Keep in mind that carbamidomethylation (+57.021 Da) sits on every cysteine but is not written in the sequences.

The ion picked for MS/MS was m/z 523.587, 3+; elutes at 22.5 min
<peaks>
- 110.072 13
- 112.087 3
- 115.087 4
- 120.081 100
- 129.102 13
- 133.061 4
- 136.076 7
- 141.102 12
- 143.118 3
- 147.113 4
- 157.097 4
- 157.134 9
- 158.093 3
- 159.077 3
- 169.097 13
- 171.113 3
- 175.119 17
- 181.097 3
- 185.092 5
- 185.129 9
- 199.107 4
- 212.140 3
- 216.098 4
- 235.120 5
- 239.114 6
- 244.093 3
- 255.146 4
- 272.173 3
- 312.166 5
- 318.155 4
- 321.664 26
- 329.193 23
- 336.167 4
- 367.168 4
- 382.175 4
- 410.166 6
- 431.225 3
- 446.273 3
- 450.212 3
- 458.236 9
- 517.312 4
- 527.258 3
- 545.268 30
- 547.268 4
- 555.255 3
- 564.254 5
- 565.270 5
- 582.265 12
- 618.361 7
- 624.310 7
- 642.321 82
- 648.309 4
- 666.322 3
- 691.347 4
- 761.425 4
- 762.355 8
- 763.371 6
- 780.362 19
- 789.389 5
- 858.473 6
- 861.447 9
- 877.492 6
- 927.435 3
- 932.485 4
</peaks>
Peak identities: imm F at 120.081, y6 at 642.321, y5 at 545.268, y6²⁺ at 321.664, y3 at 329.193, b8 at 780.362, y1 at 175.119, imm H at 110.072, y4 at 458.236, b8-H2O at 762.355, y6-H2O at 624.310, int(HT) at 239.114, b6 at 565.270, int(PH) at 235.120, y3-NH3 at 312.166, int(PS) at 185.092, y7 at 789.389, b7-H2O at 648.309, b3 at 336.167, b2 at 199.107, int(PS-CO) at 157.097, y2-NH3 at 255.146, int(TN) at 216.098, b3-H2O at 318.155, b6-H2O at 547.268, b8-NH3²⁺ at 382.175, a2 at 171.113, imm R-NH3 at 112.087, y1-NH3 at 158.093, int(TG) at 159.077, b2-H2O at 181.097, y2 at 272.173, b7 at 666.322, b9 at 927.435, y5-H2O at 527.258
Match: TPHTGATNFPSEGPR, high
Cleavages seen: 11 of 14 | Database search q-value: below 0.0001 | Species: Myxococcus xanthus | Order not shown by the fragments: T1-P2, T4-A6

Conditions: Taxonomy: Myxococcus xanthus DK 1622. Sample details: strain: DK1622 derivative. The enzyme used for digestion was trypsin. Data acquired on Q Exactive.